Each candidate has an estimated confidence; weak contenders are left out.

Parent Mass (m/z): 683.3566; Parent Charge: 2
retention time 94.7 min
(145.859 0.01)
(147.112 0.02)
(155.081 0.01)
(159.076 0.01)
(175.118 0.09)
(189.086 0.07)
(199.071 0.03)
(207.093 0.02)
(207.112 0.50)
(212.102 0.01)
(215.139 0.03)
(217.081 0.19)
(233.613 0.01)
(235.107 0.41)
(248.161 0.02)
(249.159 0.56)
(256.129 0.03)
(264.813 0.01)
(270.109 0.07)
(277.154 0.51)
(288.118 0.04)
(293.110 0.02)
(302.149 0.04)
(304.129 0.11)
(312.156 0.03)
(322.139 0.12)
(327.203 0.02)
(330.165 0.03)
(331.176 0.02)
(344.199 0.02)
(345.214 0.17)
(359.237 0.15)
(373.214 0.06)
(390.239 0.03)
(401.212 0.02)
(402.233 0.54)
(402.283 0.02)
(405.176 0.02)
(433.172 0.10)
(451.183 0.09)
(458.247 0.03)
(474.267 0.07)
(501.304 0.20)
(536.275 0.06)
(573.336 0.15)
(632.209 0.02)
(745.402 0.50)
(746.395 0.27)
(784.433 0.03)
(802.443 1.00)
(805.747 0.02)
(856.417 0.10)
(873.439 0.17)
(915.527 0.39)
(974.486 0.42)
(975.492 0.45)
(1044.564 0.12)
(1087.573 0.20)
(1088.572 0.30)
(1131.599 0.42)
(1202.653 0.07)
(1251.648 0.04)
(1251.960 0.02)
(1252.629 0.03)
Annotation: {"147.112": "y1+", "155.081": "internal GP", "159.076": "internal AS", "189.086": "internal SE-CO", "199.071": "internal SE-H2O", "207.112": "a2+", "217.081": "internal SE", "235.107": "b2+", "248.161": "y2+", "256.129": "internal GPT", "270.109": "internal ASE-H2O", "288.118": "internal ASE", "302.149": "internal GPF", "304.129": "b3-H2O+", "312.156": "internal SEI-H2O", "322.139": "b3+", "327.203": "y3-H2O+", "330.165": "internal SEI", "344.199": "internal PFV", "345.214": "y3+", "373.214": "y7++", "402.233": "y4+", "433.172": "b4-H2O+", "451.183": "b4+", "501.304": "y5+", "784.433": "y8-H2O+", "802.443": "y8+", "915.527": "y9+", "1044.564": "y10+", "1131.599": "y11+", "1202.653": "y12+"}
Peptide: YASEIGPFVGPTK (secure, 99%)
Modified residues: none | Chemical formula: C64H96N14O19 | Error: +0.8 ppm | Share of listed intensity explained: 53% | Bonds covered: 11 of 12 | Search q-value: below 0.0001 | Order not fixed by the main ion series: P7-F8

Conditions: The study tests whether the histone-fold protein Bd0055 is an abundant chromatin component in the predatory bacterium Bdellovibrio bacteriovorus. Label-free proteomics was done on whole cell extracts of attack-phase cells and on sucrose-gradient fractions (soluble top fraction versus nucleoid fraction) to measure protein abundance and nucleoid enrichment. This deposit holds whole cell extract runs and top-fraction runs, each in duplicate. Experimental condition: organism: Bdellovibrio bacteriovorus; material: cells; extract: whole cell extract; method: Q Exactive, HCD, 120 min gradient. Proteins were proteolysed with trypsin. Dissociation method: HCD.